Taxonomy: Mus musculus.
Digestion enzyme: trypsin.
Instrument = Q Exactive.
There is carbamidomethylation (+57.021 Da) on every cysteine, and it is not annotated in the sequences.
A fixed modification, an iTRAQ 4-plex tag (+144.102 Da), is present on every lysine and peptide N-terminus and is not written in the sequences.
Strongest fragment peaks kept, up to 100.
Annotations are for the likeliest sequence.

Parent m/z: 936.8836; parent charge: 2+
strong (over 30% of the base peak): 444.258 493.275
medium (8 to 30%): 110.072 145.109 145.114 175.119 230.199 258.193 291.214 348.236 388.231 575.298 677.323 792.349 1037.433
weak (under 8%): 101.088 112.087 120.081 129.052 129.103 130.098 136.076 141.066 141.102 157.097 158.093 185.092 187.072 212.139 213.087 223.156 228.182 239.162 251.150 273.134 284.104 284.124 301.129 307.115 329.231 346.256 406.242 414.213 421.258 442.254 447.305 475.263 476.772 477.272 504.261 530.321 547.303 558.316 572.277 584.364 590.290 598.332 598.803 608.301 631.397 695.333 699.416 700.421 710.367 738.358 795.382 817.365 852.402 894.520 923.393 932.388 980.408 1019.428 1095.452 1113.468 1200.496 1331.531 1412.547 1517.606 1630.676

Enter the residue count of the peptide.
Residues: 14.

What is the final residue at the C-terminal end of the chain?
S = serine.

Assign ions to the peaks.
493.275  y(3) +KDS
608.301  y(4) +D
258.193  b(1) +L
329.231  b(2) +A
444.258  b(3) +D
575.298  b(4) +M
738.358  b(5) +Y
795.382  b(6) +G
852.402  b(7) +G
475.263  y(3)-H2O
590.290  y(4)-H2O
677.323  y(5)-H3PO4
792.349  y(6)-H3PO4
923.393  y(7)-H3PO4
980.408  y(8)-H3PO4
1037.433  y(9)-H3PO4
1200.496  y(10)-H3PO4
1331.531  y(11)-H3PO4
1517.606  y(13)-H3PO4
230.199  a(1)
547.303  a(4)
710.367  a(5)
187.072  internal AD
388.231  internal DK
136.076  immonium Y
145.109  whole tag

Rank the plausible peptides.
LADMYGGMDS[Phospho]DKDS
Est. probability: 95%

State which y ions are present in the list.
y3 and y4.

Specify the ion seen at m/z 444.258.
The peak at m/z 444.258 is assigned to b(3), which represents the first 3 residues (LAD), charge 1+.

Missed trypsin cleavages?
1 in total, after K12.